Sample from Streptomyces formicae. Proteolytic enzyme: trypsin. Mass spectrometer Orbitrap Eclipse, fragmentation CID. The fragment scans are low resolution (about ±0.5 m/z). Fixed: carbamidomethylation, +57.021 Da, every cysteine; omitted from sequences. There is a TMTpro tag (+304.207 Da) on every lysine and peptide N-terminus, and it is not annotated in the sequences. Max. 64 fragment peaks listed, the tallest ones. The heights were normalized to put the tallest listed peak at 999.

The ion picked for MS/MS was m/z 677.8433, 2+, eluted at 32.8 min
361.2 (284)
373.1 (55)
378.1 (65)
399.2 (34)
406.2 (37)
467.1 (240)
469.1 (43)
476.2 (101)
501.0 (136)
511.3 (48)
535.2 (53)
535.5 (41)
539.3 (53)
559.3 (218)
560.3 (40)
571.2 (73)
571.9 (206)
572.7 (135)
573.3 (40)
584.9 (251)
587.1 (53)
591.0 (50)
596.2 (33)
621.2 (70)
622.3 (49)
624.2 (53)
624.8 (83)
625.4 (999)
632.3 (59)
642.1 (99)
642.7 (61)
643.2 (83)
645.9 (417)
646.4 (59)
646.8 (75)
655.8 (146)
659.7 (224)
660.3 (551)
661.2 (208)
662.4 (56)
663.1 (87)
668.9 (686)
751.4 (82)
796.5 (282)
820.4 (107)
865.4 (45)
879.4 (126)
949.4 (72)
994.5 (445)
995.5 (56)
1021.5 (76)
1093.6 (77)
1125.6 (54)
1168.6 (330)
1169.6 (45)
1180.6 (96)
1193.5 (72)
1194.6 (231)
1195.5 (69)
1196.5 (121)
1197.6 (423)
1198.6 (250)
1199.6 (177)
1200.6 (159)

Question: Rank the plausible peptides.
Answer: TESAGEDVSR [secure, 99%]

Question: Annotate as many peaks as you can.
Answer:
- y3, 361.2
- y4, 476.2
- y8, 820.4
- y9, 949.4
- b1, 406.2
- b2, 535.2
- b6, 879.4
- b7, 994.5
- b8, 1093.6
- b9, 1180.6
- a1, 378.1
- precursor-H2O++, 668.9
- b7 iso1, 995.5

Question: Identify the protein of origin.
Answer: Chromosome (Plasmid) partitioning protein ParA (KY5_4057c, A0A291QC95), residues 20 to 29.

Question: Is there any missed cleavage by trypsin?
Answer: No.

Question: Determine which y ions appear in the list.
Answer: y3, y4, y8 and y9.

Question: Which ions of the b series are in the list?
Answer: b1, b2, b6, b7, b8 and b9.